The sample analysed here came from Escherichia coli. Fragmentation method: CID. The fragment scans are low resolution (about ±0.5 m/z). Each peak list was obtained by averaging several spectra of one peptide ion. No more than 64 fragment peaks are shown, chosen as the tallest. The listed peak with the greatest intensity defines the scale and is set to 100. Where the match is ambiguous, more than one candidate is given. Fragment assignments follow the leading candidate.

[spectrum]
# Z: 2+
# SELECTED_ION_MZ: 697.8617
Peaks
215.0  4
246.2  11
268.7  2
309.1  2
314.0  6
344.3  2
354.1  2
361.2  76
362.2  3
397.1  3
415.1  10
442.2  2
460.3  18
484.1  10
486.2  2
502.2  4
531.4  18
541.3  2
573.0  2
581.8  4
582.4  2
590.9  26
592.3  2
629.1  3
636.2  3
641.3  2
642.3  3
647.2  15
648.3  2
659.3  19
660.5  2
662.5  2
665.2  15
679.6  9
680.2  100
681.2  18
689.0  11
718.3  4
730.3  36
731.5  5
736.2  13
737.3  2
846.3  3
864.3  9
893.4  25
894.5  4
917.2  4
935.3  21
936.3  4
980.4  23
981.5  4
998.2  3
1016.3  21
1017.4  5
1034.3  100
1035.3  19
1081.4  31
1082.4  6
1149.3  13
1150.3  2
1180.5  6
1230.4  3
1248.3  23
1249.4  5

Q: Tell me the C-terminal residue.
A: K, that is, lysine.

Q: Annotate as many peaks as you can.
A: 246.2 y2 +VK, 361.2 y3 +D, 460.3 y4 +V, 531.4 y5 +A, 659.3 y6 +Q, 730.3 y7 +A, 893.4 y8 +Y, 980.4 y9 +S, 1081.4 y10 +T, 541.3 y10(2+), 1180.5 y11 +V, 590.9 y11(2+), 215.0 b2 +DV, 314.0 b3 +V, 415.1 b4 +T, 502.2 b5 +S, 665.2 b6 +Y, 736.2 b7 +A, 864.3 b8 +Q, 935.3 b9 +A, 1034.3 b10 +V, 1149.3 b11 +D, 442.2 y4-18, 641.3 y6-18, 642.3 y6-17, 581.8 y11-18(2+), 397.1 b4-18, 484.1 b5-18, 647.2 b6-18, 718.3 b7-18, 846.3 b8-18, 1016.3 b10-18, 1230.4 b12-18, 689.0 p-18(2+), 362.2 y3 iso1, 648.3 b6-18 iso1, 737.3 b7 iso1, 894.5 y8 iso1, 936.3 b9 iso1, 981.5 y9 iso1, 1035.3 b10 iso1, 1082.4 y10 iso1, 1150.3 b11 iso1

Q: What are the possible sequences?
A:
#1 DVVTSYAQAVDVK, secure, 99%